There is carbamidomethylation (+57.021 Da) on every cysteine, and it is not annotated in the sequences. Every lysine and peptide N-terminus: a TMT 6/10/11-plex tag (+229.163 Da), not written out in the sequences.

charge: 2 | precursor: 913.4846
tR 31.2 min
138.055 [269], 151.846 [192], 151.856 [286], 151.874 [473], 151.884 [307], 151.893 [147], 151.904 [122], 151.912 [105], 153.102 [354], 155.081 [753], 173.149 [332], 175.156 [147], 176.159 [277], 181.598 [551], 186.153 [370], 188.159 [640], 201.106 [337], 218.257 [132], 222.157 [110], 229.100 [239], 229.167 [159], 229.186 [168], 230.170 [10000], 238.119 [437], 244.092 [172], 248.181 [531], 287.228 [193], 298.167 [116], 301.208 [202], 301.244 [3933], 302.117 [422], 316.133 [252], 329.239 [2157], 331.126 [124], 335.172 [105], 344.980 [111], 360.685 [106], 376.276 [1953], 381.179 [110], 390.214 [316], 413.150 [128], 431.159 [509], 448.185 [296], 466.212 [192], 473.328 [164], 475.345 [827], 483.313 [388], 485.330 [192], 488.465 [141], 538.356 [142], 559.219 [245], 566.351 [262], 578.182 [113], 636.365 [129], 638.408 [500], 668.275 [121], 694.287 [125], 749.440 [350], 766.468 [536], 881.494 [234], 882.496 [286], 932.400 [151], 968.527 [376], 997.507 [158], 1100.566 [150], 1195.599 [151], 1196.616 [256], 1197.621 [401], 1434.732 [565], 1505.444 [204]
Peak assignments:
- y1, 376.276
- y2, 475.345
- y3, 638.408
- y4, 766.468
- y5, 881.494
- y6, 968.527
- y8, 1196.616
- b1, 329.239
- b3, 483.313
- y4-NH3, 749.440
- b4-CH4SO, 566.351
- a1, 301.244
- PGM(ox) internal, 302.117
- PMS internal, 316.133
- SDQ internal, 331.126
- PMSD internal, 431.159
- PMSDQ internal, 559.219
- tag ion, 230.170
Best candidate: VPGM(ox)PMSDQYVK - strong
Modifications: oxidation on M4
Calculated mass: 1824.9520 Da
Error: +1.5 ppm
Intensity explained: 65%
Backbone bonds with an ion: 9 of 11
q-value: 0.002
Observed mass: 1824.955 Da
Residues the ladder does not order: P2-G3, P5-M6

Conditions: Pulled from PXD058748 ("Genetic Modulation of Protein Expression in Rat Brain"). Biological source: Rattus norvegicus. The sample: material: whole brain. Digestion protease: trypsin. Which instrument and fragmentation? Orbitrap Fusion and HCD.